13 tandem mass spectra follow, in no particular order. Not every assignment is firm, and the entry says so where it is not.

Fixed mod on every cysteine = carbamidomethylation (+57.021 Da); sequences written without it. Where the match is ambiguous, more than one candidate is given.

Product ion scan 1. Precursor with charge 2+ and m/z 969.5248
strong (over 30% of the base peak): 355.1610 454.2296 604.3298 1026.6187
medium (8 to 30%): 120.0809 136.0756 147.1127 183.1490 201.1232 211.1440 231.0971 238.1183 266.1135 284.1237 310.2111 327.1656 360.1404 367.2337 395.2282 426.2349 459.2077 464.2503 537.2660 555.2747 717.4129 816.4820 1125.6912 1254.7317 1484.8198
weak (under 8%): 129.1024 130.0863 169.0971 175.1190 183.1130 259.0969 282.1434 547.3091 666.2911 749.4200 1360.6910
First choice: [-17.0265]-QTAAVTEEVPIVIGGETIK (99%)
Molecular formula: C86H144N20O30 | Backbone bonds with an ion: 12 of 18 | Source protein: Multifunctional fusion protein (LOC118262586, A0A9R0EFD5) | Protein positions: 57-75 | Protein's organism: Spodoptera frugiperda
Explained peaks:
129.1024 → y1-H2O
130.0863 → y1-NH3
147.1127 → y1
183.1130 → int VT-H2O
183.1490 → int PI-CO
201.1232 → int VT
211.1440 → int PI
231.0971 → int TE
266.1135 → b3-H2O
284.1237 → b3
310.2111 → int VPI
327.1656 → a4
355.1610 → b4
360.1404 → int TEE
426.2349 → a5
454.2296 → b5
459.2077 → int VTEE
537.2660 → b6-H2O
547.3091 → y5
555.2747 → b6
604.3298 → y6
717.4129 → y7
816.4820 → y8
1026.6187 → y10
1125.6912 → y11
1254.7317 → y12
1484.8198 → y14

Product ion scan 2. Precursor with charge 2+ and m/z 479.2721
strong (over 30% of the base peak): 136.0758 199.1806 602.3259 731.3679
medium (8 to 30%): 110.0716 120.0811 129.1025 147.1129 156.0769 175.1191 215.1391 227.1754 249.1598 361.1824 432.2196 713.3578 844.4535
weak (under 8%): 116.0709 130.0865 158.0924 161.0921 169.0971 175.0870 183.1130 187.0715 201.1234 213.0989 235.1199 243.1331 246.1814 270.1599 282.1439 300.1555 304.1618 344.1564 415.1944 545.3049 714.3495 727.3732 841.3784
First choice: IIEGLAGER (99%)
Molecular formula: C41H72N12O14 | Backbone bonds with an ion: 8 of 8
Explained peaks:
158.0924 → y1-NH3
175.1191 → y1
187.0715 → int EG
199.1806 → a2
215.1391 → int IE-CO
227.1754 → b2
243.1331 → int IE
282.1439 → int IEG-H2O
300.1555 → int IEG
304.1618 → y2
344.1564 → y3-NH3
361.1824 → y3
415.1944 → y4-NH3
432.2196 → y4
545.3049 → y5
602.3259 → y6
713.3578 → y7-H2O
731.3679 → y7
844.4535 → y8

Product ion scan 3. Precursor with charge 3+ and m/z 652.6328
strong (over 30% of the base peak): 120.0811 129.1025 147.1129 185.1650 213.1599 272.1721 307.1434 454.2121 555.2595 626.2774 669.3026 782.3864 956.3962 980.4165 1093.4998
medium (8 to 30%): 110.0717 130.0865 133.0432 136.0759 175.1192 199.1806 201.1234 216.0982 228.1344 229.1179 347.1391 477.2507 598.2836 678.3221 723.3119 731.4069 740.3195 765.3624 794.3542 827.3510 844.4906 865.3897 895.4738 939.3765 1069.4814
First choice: TNYTEAEELTNGELSER (50%)
Explained peaks:
136.0759 → imm. Y
175.1192 → y1
216.0982 → b2

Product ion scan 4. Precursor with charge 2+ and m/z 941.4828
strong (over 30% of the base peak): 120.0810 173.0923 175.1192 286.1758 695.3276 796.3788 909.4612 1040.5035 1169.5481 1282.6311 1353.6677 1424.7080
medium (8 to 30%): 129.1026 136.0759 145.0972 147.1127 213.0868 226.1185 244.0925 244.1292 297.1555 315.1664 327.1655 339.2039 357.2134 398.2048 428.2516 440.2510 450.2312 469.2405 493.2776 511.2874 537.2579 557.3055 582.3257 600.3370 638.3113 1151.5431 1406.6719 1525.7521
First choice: TAIATAAIEMLTGTSSTSR (99%)
Molecular formula: C77H136N22O30S | Backbone bonds with an ion: 15 of 18
Explained peaks:
145.0972 → a2
173.0923 → b2
175.1192 → y1
226.1185 → int ATA-H2O
244.1292 → int ATA
286.1758 → b3
315.1664 → int ATAA
339.2039 → b4-H2O
357.2134 → b4
440.2510 → b5-H2O
450.2312 → y4
511.2874 → b6-H2O
537.2579 → y5
582.3257 → b7-H2O
600.3370 → b7
638.3113 → y6
695.3276 → y7
796.3788 → y8
909.4612 → y9
1040.5035 → y10
1151.5431 → y11-H2O
1169.5481 → y11
1282.6311 → y12
1353.6677 → y13
1424.7080 → y14
1525.7521 → y15

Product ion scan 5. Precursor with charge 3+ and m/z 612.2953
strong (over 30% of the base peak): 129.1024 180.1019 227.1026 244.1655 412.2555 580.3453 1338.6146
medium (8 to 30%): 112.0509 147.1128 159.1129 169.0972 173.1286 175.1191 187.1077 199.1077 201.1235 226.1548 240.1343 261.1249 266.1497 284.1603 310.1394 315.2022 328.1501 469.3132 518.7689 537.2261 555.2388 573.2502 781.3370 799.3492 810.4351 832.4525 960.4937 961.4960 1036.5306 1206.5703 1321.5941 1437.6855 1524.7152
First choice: EKADEPEPETEPAPPAK (90%)
Molecular formula: C79H123N19O31 | Backbone bonds with an ion: 7 of 16
Explained peaks:
129.1024 → y1-H2O
147.1128 → y1
201.1235 → y2-NH3
240.1343 → b2-H2O
266.1497 → int PAP
310.1394 → int PET-H2O
315.2022 → y3
328.1501 → int PET
412.2555 → y4
518.7689 → y10++
555.2388 → b5-H2O
573.2502 → b5
580.3453 → y6
781.3370 → b7-H2O
799.3492 → b7
810.4351 → y8
1036.5306 → y10

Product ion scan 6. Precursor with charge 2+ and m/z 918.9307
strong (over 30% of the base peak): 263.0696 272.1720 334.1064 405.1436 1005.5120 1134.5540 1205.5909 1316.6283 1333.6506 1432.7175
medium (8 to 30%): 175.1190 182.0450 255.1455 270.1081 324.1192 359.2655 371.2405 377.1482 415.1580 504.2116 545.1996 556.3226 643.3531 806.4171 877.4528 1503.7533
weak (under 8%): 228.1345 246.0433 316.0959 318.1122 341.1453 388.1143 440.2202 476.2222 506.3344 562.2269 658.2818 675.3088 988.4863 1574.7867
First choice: DM[+15.9949]AAVQAEQAYSGQVPR (99%)
Molecular formula: C76H121N23O28S | Backbone bonds with an ion: 14 of 16 | Source protein: SFRICE_037696 (LOC118264171, A0A2H1X3J3) | Protein positions: 113-129 | Protein's organism: Spodoptera frugiperda
Explained peaks:
175.1190 → y1
228.1345 → int VQ
255.1455 → y2-NH3
263.0696 → b2
270.1081 → b3-CH4SO
272.1720 → y2
316.0959 → b3-H2O
334.1064 → b3
341.1453 → b4-CH4SO
371.2405 → y3
377.1482 → a4
405.1436 → b4
504.2116 → b5
556.3226 → y5
643.3531 → y6
806.4171 → y7
877.4528 → y8
988.4863 → y9-NH3
1005.5120 → y9
1134.5540 → y10
1205.5909 → y11
1316.6283 → y12-NH3
1333.6506 → y12
1432.7175 → y13
1503.7533 → y14
1574.7867 → y15

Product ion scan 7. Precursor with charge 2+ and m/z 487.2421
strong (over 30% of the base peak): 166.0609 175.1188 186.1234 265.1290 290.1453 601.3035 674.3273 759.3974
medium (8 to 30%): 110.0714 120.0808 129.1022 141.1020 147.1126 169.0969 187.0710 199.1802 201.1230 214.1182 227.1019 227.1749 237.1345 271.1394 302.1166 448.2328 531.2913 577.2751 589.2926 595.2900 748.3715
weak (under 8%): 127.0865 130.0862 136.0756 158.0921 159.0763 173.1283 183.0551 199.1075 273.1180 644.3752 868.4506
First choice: ADLPEICR (99%)
Molecular formula: C40H68N12O14S | Backbone bonds with an ion: 5 of 7
Explained peaks:
158.0921 → y1-NH3
159.0763 → a2
175.1188 → y1
187.0710 → b2
448.2328 → y3
577.2751 → y4
674.3273 → y5

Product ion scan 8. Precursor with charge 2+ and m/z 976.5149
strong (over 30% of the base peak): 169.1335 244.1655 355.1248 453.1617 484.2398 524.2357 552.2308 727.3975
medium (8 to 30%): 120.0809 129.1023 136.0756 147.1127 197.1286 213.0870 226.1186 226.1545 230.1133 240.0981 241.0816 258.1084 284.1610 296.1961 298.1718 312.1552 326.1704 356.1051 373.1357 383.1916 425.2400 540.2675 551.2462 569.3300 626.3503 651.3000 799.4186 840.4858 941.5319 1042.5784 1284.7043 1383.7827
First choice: QEDPVVEITTITGPIDPK (99%)
Molecular formula: C86H142N20O31 | Backbone bonds with an ion: 12 of 17
Explained peaks:
129.1023 → y1-H2O
147.1127 → y1
169.1335 → int PV-CO
197.1286 → int PV
213.0870 → int DP
226.1545 → y2-H2O
230.1133 → a2
240.0981 → b2-H2O
241.0816 → b2-NH3
244.1655 → y2
258.1084 → b2
296.1961 → int PVV
312.1552 → int DPV
326.1704 → int PID
355.1248 → b3-H2O
356.1051 → b3-NH3
373.1357 → b3
383.1916 → int GPID
425.2400 → int PVVE
453.1617 → b4-NH3
551.2462 → b5-H2O
552.2308 → b5-NH3
569.3300 → y5
626.3503 → y6
651.3000 → b6-NH3
727.3975 → y7
840.4858 → y8
941.5319 → y9
1042.5784 → y10
1284.7043 → y12
1383.7827 → y13

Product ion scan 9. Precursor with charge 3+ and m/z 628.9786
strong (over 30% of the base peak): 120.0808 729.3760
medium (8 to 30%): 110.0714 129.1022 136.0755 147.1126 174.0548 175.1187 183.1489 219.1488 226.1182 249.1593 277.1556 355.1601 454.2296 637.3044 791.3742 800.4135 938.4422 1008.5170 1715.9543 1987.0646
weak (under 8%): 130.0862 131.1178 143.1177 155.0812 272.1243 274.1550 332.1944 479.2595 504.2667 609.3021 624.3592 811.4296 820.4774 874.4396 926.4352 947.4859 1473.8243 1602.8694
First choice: KDFM[+15.9949]VPGFFAPQEVEK (90%)
Molecular formula: C88H129N19O25S | Backbone bonds with an ion: 7 of 15
Explained peaks:
120.0808 → imm. F
129.1022 → y1-H2O
130.0862 → y1-NH3
147.1126 → y1
155.0812 → int PG
226.1182 → b2-H2O
355.1601 → int PQE
454.2296 → int PQEV
504.2667 → y4
609.3021 → a5
637.3044 → b5
729.3760 → y6
791.3742 → b7
800.4135 → y7
874.4396 → b8-CH4SO
938.4422 → b8
947.4859 → y8

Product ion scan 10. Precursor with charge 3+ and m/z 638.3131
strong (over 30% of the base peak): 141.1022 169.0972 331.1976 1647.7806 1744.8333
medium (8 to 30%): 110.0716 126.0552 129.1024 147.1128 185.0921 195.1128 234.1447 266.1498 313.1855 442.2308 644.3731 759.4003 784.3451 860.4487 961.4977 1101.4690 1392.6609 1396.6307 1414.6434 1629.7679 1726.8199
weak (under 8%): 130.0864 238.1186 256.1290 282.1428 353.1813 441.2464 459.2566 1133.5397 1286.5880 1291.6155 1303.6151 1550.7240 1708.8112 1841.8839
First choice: APPPSATGTGDTTDGKQPSK (99%)
Molecular formula: C79H129N23O32 | Backbone bonds with an ion: 15 of 19 | Source protein: Uncharacterized protein LOC118274238 isoform X1 (LOC118274238, A0A9R0DBV8) | Protein positions: 221-240 | Protein's organism: Spodoptera frugiperda
Explained peaks:
129.1024 → y1-H2O
130.0864 → y1-NH3
141.1022 → a2
147.1128 → y1
169.0972 → b2
185.0921 → int PS
195.1128 → int PP
234.1447 → y2
238.1186 → int PSA-H2O
256.1290 → int PSA
266.1498 → b3
282.1428 → int PPS
313.1855 → y3-H2O
331.1976 → y3
353.1813 → int PPSA
441.2464 → y4-H2O
442.2308 → y4-NH3
459.2566 → y4
644.3731 → y6
759.4003 → y7
860.4487 → y8
961.4977 → y9
1133.5397 → y11
1291.6155 → y13
1392.6609 → y14
1550.7240 → y16
1629.7679 → y17-H2O
1647.7806 → y17
1726.8199 → y18-H2O
1744.8333 → y18
1841.8839 → y19

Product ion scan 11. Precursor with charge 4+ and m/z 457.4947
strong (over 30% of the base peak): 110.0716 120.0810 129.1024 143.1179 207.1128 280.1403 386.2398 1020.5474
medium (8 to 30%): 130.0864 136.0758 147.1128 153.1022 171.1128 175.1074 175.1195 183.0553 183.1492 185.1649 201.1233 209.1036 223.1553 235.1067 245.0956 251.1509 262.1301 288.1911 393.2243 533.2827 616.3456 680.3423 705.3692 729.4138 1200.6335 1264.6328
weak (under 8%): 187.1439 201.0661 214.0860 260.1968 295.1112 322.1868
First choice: GIAAHIPM[+15.9949]PGHPVGESLK (45%) / GLAAHIPM[+15.9949]PGHPVGESLK (45%)
Leucine and isoleucine cannot be told apart here.
Explained peaks (best match):
110.0716 → imm. H
129.1024 → y1-H2O
130.0864 → y1-NH3
143.1179 → a2
147.1128 → y1
153.1022 → b2-H2O
171.1128 → b2
260.1968 → y2
280.1403 → int AAH
322.1868 → int AHI
393.2243 → int IAAH
729.4138 → y7
1020.5474 → y10
1200.6335 → y12-CH4SO
1264.6328 → y12

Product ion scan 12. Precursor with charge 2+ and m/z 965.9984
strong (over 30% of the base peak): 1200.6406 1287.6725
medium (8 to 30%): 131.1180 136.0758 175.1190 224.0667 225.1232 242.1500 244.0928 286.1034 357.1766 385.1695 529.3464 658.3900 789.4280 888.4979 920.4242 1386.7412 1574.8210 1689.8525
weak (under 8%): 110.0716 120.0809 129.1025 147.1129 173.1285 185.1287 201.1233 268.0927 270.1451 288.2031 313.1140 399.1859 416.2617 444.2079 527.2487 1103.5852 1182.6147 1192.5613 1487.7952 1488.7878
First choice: LQDSTVSPSQVMELQLR (85%) / IQDSTVSPSQVMELQLR (15%)
Leucine and isoleucine cannot be told apart here.
Molecular formula: C81H139N23O29S | Backbone bonds with an ion: 14 of 16
Explained peaks (best match):
173.1285 → int TV-CO
175.1190 → y1
201.1233 → int TV
225.1232 → b2-NH3
242.1500 → b2
244.0928 → int QD
288.2031 → y2
357.1766 → b3
416.2617 → y3
444.2079 → b4
527.2487 → b5-H2O
529.3464 → y4
658.3900 → y5
789.4280 → y6
888.4979 → y7
1103.5852 → y9
1200.6406 → y10
1287.6725 → y11
1386.7412 → y12
1487.7952 → y13
1488.7878 → y13 iso1
1574.8210 → y14
1689.8525 → y15

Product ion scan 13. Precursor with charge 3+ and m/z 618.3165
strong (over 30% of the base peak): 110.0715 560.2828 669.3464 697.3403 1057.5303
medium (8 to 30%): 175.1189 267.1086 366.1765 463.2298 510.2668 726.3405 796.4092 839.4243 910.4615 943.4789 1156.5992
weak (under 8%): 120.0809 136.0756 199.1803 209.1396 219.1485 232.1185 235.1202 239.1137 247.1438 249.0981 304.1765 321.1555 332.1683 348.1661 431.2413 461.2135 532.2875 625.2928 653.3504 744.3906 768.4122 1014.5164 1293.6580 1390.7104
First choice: HEVPPHVFAITDTAYR (99%)
Molecular formula: C85H125N23O24 | Backbone bonds with an ion: 12 of 15
Explained peaks:
110.0715 → imm. H
120.0809 → imm. F
136.0756 → imm. Y
175.1189 → y1
219.1485 → int VF-CO
232.1185 → b4++
235.1202 → int PH
239.1137 → a2
247.1438 → int VF
249.0981 → b2-H2O
267.1086 → b2
321.1555 → y2-NH3
348.1661 → b3-H2O
366.1765 → b3
431.2413 → int VPPH
463.2298 → b4
510.2668 → y4
532.2875 → a5
560.2828 → b5
625.2928 → y5
669.3464 → a6
697.3403 → b6
726.3405 → y6
744.3906 → y13++
768.4122 → a7
796.4092 → b7
839.4243 → y7
910.4615 → y8
943.4789 → b8
1014.5164 → b9
1057.5303 → y9
1156.5992 → y10
1293.6580 → y11
1390.7104 → y12

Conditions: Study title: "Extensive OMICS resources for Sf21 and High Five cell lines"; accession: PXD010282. Species listed for the study: Spodoptera frugiperda and Trichoplusia ni. Protease for the digest: trypsin. The peak lists were processed by MaxQuant, which moves fragments of known charge to their 1+ m/z.